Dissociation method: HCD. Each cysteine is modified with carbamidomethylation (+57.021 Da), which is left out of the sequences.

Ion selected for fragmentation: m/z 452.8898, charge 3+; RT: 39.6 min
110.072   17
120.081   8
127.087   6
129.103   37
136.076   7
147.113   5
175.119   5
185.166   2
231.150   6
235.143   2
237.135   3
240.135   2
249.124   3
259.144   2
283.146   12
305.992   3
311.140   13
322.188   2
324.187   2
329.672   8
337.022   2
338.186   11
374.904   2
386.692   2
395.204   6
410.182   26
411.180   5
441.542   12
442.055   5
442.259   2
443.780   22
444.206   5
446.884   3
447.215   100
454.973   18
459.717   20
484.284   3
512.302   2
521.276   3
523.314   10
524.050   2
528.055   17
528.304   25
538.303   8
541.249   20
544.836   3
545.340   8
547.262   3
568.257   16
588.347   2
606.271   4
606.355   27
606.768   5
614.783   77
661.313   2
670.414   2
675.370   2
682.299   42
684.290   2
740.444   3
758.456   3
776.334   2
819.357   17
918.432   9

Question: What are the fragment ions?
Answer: 175.119 y(1), 322.188 y(2), 568.257 y(4), 682.299 y(5), 819.357 y(6), 410.182 y(6)++, 918.432 y(7), 459.717 y(7)++, 541.249 y(8)++, 614.783 y(9)++, 538.303 b(4), 338.186 b(5)++, 395.204 b(6)++, 606.271 y(9)-NH3++, 259.144 b(2)-NH3, 521.276 b(4)-NH3, 329.672 b(5)-NH3++, 386.692 b(6)-NH3++, 444.206 b(7)-NH3++, 446.884 p-H2O+++, 447.215 p-NH3+++, 237.135 int. VH, 283.146 int. FY-CO, 311.140 int. FY, 110.072 imm. H, 120.081 imm. F, 136.076 imm. Y, 606.768 y(9)-NH3++ isotope

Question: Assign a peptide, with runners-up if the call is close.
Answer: KFYVHNDMFR (0.99)

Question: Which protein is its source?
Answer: Ras GTPase-activating protein-binding protein 2 (G3BP2, Q9UN86), residues 123 to 132.

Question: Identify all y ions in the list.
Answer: y1, y2, y4, y5, y6, y7, y8 and y9.

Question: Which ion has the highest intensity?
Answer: The ion observed at m/z 447.215 is p-NH3+++. It represents the whole peptide after loss of ammonia.